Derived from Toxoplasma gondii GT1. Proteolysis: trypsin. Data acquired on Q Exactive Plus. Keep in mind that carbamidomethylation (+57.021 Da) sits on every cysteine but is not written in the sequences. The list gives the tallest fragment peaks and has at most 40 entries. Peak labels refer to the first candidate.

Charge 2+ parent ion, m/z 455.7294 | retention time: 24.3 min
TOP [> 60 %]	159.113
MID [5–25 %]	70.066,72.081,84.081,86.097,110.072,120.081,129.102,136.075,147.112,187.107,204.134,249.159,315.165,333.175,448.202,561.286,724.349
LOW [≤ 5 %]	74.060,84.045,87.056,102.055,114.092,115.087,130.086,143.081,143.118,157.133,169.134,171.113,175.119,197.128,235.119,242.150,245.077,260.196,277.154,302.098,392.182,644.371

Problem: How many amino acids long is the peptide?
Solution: Peptide length = 8 residues.

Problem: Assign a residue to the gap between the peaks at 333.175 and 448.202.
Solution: gap=115.027; residue=aspartate (D); residue mass=115.027

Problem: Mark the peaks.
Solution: y1 = 147.11 | y2 = 204.13 | y3 = 333.18 | y4 = 448.20 | y5 = 561.29 | y6 = 724.35 | b2 = 187.11 | y1-H2O = 129.10 | y1-NH3 = 130.09 | y3-H2O = 315.17 | a2 = 159.11 | int(DE) = 245.08 | int(YL-CO) = 249.16 | int(YL) = 277.15 | int(DEG) = 302.10 | int(YLD) = 392.18 | imm V = 72.08 | imm E-H2O = 84.05 | imm K-NH3 = 84.08 | imm L/I = 86.10 | imm E = 102.06 | imm Y = 136.08

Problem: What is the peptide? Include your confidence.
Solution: SVYLDEGK (99%)

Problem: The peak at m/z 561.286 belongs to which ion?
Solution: Peak at m/z 561.286, assigned y5: the last 5 residues (LDEGK), charge 1+.

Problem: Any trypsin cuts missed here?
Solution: Missed cleavages: none.

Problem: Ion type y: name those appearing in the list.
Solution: y1, y2, y3, y4, y5 and y6.